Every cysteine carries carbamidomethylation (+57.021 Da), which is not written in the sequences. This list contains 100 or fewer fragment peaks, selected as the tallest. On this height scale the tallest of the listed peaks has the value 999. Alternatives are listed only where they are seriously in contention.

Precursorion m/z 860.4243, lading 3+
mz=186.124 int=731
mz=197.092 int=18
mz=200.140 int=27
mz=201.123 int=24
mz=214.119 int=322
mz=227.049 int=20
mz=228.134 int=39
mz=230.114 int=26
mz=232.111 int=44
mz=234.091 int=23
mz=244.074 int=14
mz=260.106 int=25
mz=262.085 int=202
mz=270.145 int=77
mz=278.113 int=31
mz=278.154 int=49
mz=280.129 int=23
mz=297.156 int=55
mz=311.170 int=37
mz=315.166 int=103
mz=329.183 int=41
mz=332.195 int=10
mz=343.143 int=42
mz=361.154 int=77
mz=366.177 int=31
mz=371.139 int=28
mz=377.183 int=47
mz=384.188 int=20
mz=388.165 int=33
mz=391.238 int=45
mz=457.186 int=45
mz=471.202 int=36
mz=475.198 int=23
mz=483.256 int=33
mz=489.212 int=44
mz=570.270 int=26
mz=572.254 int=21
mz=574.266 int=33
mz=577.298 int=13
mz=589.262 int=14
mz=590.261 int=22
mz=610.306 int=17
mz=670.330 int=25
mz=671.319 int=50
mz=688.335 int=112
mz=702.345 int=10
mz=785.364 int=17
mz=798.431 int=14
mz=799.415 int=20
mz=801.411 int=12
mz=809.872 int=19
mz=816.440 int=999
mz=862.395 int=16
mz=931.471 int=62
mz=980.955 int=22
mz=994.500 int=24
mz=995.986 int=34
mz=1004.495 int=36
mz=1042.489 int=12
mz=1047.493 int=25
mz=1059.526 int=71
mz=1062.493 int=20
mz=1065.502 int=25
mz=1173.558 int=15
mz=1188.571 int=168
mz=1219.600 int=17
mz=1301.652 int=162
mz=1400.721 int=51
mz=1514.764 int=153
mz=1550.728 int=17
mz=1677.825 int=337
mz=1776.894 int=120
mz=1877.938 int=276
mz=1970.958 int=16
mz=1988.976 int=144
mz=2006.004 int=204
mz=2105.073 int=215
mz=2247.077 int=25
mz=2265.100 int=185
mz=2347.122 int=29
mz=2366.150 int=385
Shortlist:
1. NVTCVQTVYNVLEQDPGRDLMK | 99%
Elemental formula: C109H179N31O37S2; Error: -0.3 ppm; Protein match: Voltage-gated potassium channel beta subunit family protein (NVIE_029640, A0A060HW33); Position in protein: 180-201; Protein's organism: Nitrososphaera viennensis; Precursor neutral mass: 2578.251 Da
Peaks accounted for:
m/z 186.12: a2+
m/z 197.09: b2-NH3+
m/z 200.14: internal VQ-CO
m/z 201.12: internal VT
m/z 214.12: b2+
m/z 228.13: internal VQ
m/z 230.11: internal QT
m/z 232.11: internal CV-CO
m/z 234.09: internal TC-CO
m/z 244.07: internal TC-H2O
m/z 260.11: internal CV
m/z 262.09: internal TC
m/z 278.11: internal YN
m/z 278.15: y2+
m/z 297.16: b3-H2O+
m/z 311.17: internal VQT-H2O
m/z 315.17: b3+
m/z 329.18: internal VQT
m/z 343.14: internal VTC-H2O
m/z 361.15: internal VTC
m/z 377.18: internal VYN
m/z 388.17: internal CVQ
m/z 391.24: y3+
m/z 457.19: b4-H2O+
m/z 475.20: b4+
m/z 489.21: internal TCVQ
m/z 574.27: b5+
m/z 670.33: internal PGRDLM
m/z 785.36: b7-H2O+
m/z 798.43: y7-H2O+
m/z 799.42: y7-NH3+
m/z 816.44: y7+
m/z 931.47: y8+
m/z 994.50: y17-H2O++
m/z 1047.49: b9-H2O+
m/z 1059.53: y9+
m/z 1065.50: b9+
m/z 1188.57: y10+
m/z 1301.65: y11+
m/z 1400.72: y12+
m/z 1514.76: y13+
m/z 1677.83: y14+
m/z 1776.89: y15+
m/z 1877.94: y16+
m/z 1988.98: y17-NH3+
m/z 2006.00: y17+
m/z 2105.07: y18+
m/z 2247.08: y19-H2O+
m/z 2265.10: y19+
m/z 2366.15: y20+

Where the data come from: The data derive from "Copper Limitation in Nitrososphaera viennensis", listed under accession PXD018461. Origin (species): Nitrososphaera viennensis EN76. enzyme=trypsin. The spectra were recorded on Q Exactive Plus. The software merged each recognised isotope cluster into one peak at charge 1.